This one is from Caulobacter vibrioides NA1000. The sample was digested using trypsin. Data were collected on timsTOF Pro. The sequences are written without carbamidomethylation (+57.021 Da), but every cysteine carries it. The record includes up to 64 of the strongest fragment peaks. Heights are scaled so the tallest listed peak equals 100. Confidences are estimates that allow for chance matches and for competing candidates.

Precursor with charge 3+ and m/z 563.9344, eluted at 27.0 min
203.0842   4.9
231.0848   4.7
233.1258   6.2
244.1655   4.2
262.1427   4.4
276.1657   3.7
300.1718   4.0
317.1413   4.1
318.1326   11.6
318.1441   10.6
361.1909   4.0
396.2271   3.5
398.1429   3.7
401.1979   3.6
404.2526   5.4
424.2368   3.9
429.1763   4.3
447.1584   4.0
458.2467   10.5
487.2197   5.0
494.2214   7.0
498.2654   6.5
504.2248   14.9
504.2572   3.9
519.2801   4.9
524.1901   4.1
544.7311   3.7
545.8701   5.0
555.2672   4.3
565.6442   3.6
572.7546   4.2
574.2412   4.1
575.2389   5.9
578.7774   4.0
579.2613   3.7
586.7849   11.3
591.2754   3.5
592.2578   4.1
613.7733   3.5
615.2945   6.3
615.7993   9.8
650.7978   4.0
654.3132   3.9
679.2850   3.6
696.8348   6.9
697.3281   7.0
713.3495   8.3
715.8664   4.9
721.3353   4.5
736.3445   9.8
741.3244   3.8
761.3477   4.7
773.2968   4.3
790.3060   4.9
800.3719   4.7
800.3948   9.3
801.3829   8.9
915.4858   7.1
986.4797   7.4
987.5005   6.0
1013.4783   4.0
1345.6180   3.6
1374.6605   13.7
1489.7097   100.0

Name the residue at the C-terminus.
Lysine, i.e. K.

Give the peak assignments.
404.2526 (y4), 519.2801 (y5 +D), 713.3495 (y7 +GH), 800.3948 (y8 +S), 986.4797 (y10 +SV), 586.7849 (y11 2+ +W), 615.2945 (y12 2+ +G), 696.8348 (y13 2+ +Y), 1489.7097 (y14 +P), 1374.6605 (y13-H2O), 736.3445 (y14-H2O 2+), 318.1441 (internal-PYG), 504.2248 (internal-PYGW)

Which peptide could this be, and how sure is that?
1) AEPYGWSVSGHDGTVK (0.99)